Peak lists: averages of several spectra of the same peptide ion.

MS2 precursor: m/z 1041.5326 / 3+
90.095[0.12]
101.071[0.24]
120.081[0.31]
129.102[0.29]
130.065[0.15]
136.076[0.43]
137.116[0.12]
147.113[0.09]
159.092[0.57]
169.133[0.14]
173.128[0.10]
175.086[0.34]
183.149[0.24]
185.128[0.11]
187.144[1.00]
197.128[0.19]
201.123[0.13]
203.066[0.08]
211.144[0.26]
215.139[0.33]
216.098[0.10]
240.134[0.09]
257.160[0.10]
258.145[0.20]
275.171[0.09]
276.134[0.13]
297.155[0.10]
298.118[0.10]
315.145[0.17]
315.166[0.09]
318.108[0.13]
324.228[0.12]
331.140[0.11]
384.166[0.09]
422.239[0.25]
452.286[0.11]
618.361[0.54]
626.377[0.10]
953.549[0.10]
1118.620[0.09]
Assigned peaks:
147.113 y1 +K
275.171 y2 +Q
422.239 y3 +F
618.361 y5 +PV
1118.620 y10
215.139 b2 +TL
129.102 y1-18
257.160 y2-18
258.145 y2-17
197.128 b2-18
187.144 a2
173.128 int(LS-28)
183.149 int(PL-28)
201.123 int(LS)
203.066 int(SD)
211.144 int(PL)
216.098 int(QS)
276.134 int(FQ)
315.145 int(WQ)
324.228 int(PLL)
452.286 int(PLLQ)
101.071 immonium Q
120.081 immonium F
136.076 immonium Y
159.092 immonium W
Proposed peptides:
1. TLSDWDGVWQSV[+15.9949]YPLLQSGKLDPVFQK: 60%
2. something unlisted: 40%

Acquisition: Species sampled: Escherichia coli. Fragmentation | HCD.